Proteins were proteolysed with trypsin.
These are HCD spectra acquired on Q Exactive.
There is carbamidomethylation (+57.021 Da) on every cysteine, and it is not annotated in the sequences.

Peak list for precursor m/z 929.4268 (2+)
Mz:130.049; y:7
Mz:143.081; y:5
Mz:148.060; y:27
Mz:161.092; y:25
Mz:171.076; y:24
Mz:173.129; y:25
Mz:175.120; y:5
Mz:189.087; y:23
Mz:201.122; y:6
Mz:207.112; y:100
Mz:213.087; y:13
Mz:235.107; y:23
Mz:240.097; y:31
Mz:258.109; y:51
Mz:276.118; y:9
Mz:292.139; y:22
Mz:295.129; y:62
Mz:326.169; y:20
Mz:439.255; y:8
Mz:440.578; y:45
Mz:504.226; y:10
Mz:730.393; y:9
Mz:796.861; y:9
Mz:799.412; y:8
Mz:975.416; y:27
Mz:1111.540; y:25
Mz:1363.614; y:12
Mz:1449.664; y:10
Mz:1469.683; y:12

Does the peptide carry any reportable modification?
Nope.

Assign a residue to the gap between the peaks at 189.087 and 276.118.
Measured gap 87.031 versus residue mass 87.032: a match to serine (S).

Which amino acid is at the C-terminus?
E (glutamate).

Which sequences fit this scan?
1. TSSLDNEGPHPDLLSFE, near certain, 99%

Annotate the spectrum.
148.060: y1
295.129: y2
1111.540: y10
189.087: b2
276.118: b3
504.226: b5
1363.614: b13
130.049: y1-H2O
171.076: b2-H2O
258.109: b3-H2O
161.092: a2
173.129: int. SL-CO
201.122: int. SL
207.112: int. SF-CO
213.087: int. PD
235.107: int. SF
292.139: int. GPH
326.169: int. PDL
439.255: int. PDLL

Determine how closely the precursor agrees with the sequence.
The m/z should be 929.4287 in theory, so the error is -2.0 ppm.

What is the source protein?
Uncharacterized protein C1orf226 (C1orf226, A1L170), residues 256 to 272.